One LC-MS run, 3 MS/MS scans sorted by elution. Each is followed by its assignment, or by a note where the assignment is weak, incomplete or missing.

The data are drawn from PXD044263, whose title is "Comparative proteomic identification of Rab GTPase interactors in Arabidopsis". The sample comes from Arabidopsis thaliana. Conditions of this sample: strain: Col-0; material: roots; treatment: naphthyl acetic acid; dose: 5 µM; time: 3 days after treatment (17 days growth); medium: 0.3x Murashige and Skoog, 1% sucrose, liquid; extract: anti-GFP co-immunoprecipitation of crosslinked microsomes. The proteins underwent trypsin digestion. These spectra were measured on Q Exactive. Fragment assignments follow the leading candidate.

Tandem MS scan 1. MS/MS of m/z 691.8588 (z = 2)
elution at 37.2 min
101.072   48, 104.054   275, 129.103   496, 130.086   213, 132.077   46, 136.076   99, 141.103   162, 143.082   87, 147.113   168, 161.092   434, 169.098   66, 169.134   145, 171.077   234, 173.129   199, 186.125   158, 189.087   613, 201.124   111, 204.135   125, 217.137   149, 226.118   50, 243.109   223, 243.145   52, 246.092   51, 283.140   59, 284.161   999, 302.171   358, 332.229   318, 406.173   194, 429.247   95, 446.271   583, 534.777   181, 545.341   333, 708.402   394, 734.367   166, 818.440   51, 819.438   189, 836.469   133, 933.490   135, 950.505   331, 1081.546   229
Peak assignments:
mz,ion
101.072,imm. Q
104.054,imm. M
129.103,y1-18
130.086,y1-17
136.076,imm. Y
147.113,y1
161.092,a2
171.077,b2-18
173.129,int SL-28
189.087,b2
201.124,int SL
243.109,int NQ
246.092,int MN
284.161,b3-18
302.171,b3
332.229,y2
406.173,int NQY
429.247,y3-17
446.271,y3
545.341,y4
708.402,y5
819.438,y6-17
836.469,y6
950.505,y7
1081.546,y8
Matches:
1) TSLMNQYVNK(cam)K [75%]
Measured neutral mass: 1381.703 Da

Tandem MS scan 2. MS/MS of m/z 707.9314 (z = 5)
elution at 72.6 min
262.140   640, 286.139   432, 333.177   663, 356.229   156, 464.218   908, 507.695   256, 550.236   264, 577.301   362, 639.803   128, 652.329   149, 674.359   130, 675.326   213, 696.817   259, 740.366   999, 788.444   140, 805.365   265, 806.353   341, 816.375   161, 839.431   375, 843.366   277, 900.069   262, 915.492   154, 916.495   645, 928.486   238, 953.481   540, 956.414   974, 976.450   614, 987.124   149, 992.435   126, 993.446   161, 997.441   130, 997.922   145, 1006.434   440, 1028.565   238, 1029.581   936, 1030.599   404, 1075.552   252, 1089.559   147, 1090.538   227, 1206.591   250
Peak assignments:
mz,ion
262.140,y2
286.139,b3
333.177,y3
464.218,y4
577.301,y5
740.366,y6
805.365,b7
816.375,y20^3+
839.431,y7
953.481,y8
976.450,b9
987.124,b25^3+
992.435,y25^3+
997.441,y16-18^2+
997.922,y16-17^2+
1006.434,y16^2+
1090.538,y9
Matches:
1) GIDFKEDGNILGHKLEYNYNSHNVYIMADK with a calcium ion in place of two protons (+37.947 Da); the site is not settled [40%]
Measured neutral mass: 3534.621 Da

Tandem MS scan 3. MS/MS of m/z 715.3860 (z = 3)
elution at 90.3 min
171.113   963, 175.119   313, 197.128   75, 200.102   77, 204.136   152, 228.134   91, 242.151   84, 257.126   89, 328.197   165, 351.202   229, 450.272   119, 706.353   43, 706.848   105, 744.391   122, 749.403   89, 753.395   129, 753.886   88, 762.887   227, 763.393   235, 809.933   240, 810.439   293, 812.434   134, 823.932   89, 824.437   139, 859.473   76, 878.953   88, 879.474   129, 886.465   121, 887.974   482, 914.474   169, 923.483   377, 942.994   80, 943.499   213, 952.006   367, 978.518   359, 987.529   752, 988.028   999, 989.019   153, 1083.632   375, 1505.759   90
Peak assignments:
mz,ion
171.113,b2
200.102,int AGA
204.136,y2
228.134,int VAG
242.151,b3
257.126,int AGAG
351.202,y3
450.272,y4
744.391,y13-18^2+
753.395,y13^2+
809.933,y14^2+
810.439,y14^2+ isotope
859.473,y15^2+
879.474,y16-17^2+
887.974,y16^2+
914.474,y17-18^2+
923.483,y17^2+
942.994,y18-18^2+
943.499,y18-17^2+
952.006,y18^2+
978.518,y19-18^2+
987.529,y19^2+
988.028,y19^2+ isotope
1505.759,y13
Matches:
1) AVAGAGVLSGYDKLQLIVFGK, carrying a calcium ion in place of two protons (+37.947 Da) at an undetermined site [90%]
Protein's organism: Arabidopsis thaliana
Measured neutral mass: 2143.136 Da